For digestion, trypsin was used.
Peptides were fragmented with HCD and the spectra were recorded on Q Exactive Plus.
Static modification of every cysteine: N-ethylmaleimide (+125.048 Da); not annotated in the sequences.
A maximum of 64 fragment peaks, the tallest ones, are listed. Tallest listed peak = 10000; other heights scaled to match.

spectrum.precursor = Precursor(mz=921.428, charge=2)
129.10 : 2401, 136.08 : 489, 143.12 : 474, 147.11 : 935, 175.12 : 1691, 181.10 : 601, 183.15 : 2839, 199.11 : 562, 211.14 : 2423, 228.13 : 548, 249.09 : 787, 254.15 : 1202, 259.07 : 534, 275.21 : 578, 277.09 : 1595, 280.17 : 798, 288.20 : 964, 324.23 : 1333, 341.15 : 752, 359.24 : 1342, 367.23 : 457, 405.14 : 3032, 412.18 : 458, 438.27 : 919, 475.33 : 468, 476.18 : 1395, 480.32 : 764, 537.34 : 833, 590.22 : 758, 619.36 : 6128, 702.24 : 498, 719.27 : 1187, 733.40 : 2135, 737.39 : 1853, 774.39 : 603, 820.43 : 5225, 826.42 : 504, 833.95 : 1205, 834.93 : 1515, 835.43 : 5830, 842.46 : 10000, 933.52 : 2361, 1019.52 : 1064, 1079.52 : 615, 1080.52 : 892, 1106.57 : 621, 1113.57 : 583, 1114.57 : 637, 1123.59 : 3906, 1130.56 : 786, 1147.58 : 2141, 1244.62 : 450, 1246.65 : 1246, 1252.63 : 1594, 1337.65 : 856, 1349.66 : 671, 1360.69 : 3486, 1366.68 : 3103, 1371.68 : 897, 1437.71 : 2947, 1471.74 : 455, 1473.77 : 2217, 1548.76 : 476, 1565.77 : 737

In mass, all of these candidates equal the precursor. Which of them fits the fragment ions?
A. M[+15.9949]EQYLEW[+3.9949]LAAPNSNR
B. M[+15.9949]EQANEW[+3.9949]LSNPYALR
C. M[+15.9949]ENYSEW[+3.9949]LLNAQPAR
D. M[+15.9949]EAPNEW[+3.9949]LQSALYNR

Answer B: M[+15.9949]EQANEW[+3.9949]LSNPYALR. Number of matched b and y ions: 6 for A, 17 for B, 3 for C and 3 for D.

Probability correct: 0.90
Fragment annotation:
y5: 619.36
y7: 820.43
y9: 1123.59
y11: 1366.68
b3: 405.14
y12: 1437.71
y8: 933.52
y6: 733.40
y1: 175.12
b2: 277.09
y10: 1252.63
b4: 476.18
y3: 359.24
b6: 719.27
y2: 288.20
a2: 249.09
b5: 590.22
b3-CH4SO: 341.15
y13: 1565.77
y11-NH3: 1349.66
y9-NH3: 1106.57
y13-H2O++: 774.39
b2-H2O: 259.07
b6-NH3: 702.24
immonium Y: 136.08
b4-CH4SO: 412.18